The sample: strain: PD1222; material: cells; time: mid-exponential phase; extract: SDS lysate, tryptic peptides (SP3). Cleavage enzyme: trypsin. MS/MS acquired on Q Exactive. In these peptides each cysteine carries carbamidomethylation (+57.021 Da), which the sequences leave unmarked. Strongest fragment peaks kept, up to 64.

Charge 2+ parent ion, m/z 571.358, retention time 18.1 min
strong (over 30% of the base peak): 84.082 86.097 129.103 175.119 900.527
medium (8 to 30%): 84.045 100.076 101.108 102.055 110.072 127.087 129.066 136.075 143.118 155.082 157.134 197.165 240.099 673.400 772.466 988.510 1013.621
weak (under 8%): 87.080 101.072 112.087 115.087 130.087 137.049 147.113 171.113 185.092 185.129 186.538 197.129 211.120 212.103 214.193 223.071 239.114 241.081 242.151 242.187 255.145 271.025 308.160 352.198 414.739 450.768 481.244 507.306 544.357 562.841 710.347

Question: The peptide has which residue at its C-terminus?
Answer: R = arginine.

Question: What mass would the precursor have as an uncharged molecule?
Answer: 1140.701 Da, which is the difference m/z − 1.00728 multiplied by 2.

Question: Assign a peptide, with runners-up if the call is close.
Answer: {"KIGAVEAGLKR": "confident, 99%"}

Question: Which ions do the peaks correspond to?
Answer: E-H2O immonium = 84.045, K-NH3 immonium = 84.082, L/I immonium = 86.097, a1 = 101.108, E immonium = 102.055, R-NH3 immonium = 112.087, y1 = 175.119, a2 = 214.193, internal-IGA = 242.151, b2 = 242.187, y9^2 = 450.768, y10^2 = 507.306, y5 = 544.357, prec-NH3^2 = 562.841, y6 = 673.400, y7 = 772.466, y9 = 900.527, y10 = 1013.621

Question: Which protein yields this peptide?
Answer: Nicotinate-nucleotide--dimethylbenzimidazole phosphoribosyltransferase (cobT, A1B2C3), residues 185 to 195.

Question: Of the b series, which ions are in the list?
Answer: b2.